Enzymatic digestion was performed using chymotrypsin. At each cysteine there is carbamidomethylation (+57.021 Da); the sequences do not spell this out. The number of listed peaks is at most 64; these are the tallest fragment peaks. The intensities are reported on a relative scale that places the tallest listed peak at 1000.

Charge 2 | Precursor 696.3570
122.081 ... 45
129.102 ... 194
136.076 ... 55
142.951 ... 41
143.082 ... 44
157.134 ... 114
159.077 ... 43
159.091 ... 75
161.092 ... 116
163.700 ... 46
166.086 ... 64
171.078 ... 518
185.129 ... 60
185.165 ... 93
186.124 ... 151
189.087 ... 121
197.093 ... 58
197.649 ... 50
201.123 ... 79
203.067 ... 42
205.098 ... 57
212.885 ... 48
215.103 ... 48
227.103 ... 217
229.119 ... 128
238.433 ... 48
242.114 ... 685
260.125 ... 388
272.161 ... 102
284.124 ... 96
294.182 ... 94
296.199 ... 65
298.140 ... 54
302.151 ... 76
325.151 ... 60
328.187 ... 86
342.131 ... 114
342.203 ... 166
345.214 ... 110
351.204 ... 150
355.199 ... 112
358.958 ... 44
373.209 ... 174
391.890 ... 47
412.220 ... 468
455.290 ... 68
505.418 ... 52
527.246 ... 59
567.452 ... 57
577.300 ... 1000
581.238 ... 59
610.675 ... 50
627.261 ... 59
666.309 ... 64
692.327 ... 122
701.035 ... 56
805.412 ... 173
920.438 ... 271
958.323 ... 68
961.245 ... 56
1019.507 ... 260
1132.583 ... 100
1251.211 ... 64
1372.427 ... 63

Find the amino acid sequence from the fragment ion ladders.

The 2+ precursor ion, m/z 696.3570, has neutral mass 1390.699 Da.

y ladder, starting at 19.018 for water plus a proton, read from the C-terminus:
y1 166.086: +147.068 = F
y2 294.182: +128.096 = K
y3 351.204: +57.022 = G
y5 577.300: +226.096 = a mass that would fit E + P
y6 692.327: +115.027 = D
y7 805.412: +113.085 = L/I
y8 920.438: +115.026 = D
y9 1019.507: +99.069 = V
y10 1132.583: +113.076 = L/I
Whole peptide (MH+) minus the last y ion: 259.12 = a mass that would fit K + M

Series: b; read from: N-terminus; start: a proton (1.007):
b2 189.087: +188.080 = a mass that would fit G + M, or S + T
b3 260.125: +71.038 = A
b4 373.209: +113.084 = L/I

These steps get as far as {188.080}ALVDLD{226.096}GKF, leaving the gaps open. Any L could be I.

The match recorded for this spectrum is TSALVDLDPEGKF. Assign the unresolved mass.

188.080 = TS (calculated 188.080)
226.096 = PE (calculated 226.095)
Peptide mass: 1390.698 Da (calculated).

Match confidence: very high, 99%
Fragment annotation: internal-AL-CO (157.134) | internal-SA (159.077) | a2 (161.092) | y1 (166.086) | b2-H2O (171.078) | internal-AL (185.129) | internal-GK (186.124) | b2 (189.087) | internal-DL-CO (201.123) | internal-VD (215.103) | internal-PE (227.103) | internal-DL (229.119) | b3-H2O (242.114) | b3 (260.125) | internal-SAL (272.161) | internal-PEG (284.124) | y2 (294.182) | internal-LVD (328.187) | internal-DPE (342.131) | a4 (345.214) | y3 (351.204) | b4-H2O (355.199) | b4 (373.209) | internal-PEGK (412.220) | y5 (577.300) | y6 (692.327) | y7 (805.412) | y8 (920.438) | y9 (1019.507) | y10 (1132.583)